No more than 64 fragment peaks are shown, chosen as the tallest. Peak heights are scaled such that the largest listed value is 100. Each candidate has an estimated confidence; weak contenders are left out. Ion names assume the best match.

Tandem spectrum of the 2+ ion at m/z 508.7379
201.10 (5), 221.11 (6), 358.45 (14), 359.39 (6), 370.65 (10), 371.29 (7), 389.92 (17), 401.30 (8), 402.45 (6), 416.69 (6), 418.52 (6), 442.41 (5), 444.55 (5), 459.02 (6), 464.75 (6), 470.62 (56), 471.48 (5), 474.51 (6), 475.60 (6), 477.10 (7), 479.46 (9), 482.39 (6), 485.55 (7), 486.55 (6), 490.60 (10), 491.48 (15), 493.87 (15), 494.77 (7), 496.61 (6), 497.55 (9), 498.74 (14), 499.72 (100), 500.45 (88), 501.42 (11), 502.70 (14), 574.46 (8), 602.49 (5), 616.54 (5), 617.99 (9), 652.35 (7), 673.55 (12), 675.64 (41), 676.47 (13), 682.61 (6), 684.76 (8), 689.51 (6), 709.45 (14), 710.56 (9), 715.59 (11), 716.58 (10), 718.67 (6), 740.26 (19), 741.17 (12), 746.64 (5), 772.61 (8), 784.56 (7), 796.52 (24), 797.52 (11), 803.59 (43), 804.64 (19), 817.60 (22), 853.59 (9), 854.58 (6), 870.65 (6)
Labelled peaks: y6+ 652.35, y7+ 709.45, y8+ 796.52, y9+ 853.59, b2+ 221.11, precursor-H2O++ 499.72, y8+ M+1 797.52, y9+ M+1 854.58
Candidates, best first:
1. YGSGGGYIDK [very high]
PTMs: none | Elemental formula: C45H65N11O16 | Bonds covered: 4 of 9 | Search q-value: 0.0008 | Observed mass: 1015.461 Da

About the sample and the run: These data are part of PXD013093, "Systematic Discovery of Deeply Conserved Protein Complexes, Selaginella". Taxon: Selaginella moellendorffii. Proteins were cut into peptides with trypsin. Mass spectrometer used: Orbitrap Fusion Lumos. MS2 resolution: low (0.5 m/z tolerance).